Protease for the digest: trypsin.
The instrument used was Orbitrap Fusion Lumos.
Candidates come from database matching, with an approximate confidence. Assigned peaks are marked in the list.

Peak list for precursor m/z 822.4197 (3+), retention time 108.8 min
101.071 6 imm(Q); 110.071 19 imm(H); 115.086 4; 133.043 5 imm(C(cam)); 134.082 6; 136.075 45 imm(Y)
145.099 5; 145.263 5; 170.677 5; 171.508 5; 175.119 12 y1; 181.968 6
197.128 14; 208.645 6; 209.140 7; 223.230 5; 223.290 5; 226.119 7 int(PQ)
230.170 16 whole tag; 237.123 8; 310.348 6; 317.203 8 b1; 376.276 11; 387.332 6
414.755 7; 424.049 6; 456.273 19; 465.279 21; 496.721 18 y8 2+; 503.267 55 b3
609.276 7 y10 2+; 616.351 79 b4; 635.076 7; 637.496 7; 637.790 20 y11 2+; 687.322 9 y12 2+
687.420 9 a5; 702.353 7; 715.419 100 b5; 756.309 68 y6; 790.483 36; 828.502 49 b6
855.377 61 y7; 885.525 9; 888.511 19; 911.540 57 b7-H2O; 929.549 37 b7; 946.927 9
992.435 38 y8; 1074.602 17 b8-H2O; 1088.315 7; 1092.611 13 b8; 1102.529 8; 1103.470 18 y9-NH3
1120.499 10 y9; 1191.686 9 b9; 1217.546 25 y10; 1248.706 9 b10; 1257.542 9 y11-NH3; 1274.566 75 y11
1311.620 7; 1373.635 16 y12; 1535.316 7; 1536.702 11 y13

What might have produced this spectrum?
(tmt)-SADLVLTYVGPQHVGNYSC(cam)R
Assignment confidence: 0.99

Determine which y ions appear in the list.
y1, y6, y7, y8, y9, y10, y11, y12 and y13.